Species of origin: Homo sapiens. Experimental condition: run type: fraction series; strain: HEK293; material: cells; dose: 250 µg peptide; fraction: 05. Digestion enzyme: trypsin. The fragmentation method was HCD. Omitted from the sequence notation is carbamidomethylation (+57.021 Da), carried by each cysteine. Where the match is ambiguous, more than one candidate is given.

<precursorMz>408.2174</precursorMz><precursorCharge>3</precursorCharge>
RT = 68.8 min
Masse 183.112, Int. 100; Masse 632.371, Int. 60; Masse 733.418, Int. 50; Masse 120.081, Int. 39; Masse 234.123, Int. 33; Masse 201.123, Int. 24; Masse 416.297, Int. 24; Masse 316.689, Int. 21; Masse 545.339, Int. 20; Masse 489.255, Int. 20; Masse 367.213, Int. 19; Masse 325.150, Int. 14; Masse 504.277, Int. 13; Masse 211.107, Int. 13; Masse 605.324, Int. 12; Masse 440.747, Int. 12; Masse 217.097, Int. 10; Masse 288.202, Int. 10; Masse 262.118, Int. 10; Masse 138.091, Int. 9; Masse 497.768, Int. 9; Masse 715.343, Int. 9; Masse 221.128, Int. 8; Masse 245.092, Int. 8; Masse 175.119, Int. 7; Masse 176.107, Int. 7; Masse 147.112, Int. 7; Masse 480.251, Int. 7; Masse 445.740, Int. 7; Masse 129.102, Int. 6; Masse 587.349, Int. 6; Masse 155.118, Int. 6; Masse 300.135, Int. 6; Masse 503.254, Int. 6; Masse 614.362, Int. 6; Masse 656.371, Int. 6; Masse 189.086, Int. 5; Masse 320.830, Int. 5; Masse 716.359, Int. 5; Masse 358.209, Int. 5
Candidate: EVNFTSELRK
Estimated confidence: 99%
Other possibilities: none
Elemental formula: C53H87N15O18 | Precursor mass error: -4.1 ppm | Share of listed intensity explained: 62% | Cleavages seen: 7 of 9 | Source protein: Targeting protein for Xklp2 (TPX2, Q9ULW0) | Residues: 280-289 | Organism: Homo sapiens | Neutral mass: 1221.630 Da | Order taken from the database: E1-V2, L8-R9
Annotated peaks: 632.371 = y5+, 733.418 = y6+, 120.081 = imm(F), 234.123 = int(NF-CO), 201.123 = a2+, 416.297 = y3+, 316.689 = y5++, 545.339 = y4+, 489.255 = y8-NH3++, 367.213 = y6++, 325.150 = b3-H2O+, 211.107 = b2-H2O+, 440.747 = y7++, 262.118 = int(NF), 497.768 = y8++, 147.112 = y1+, 129.102 = y1-H2O+, 614.362 = y5-H2O+, 189.086 = int(TS), 358.209 = y6-H2O++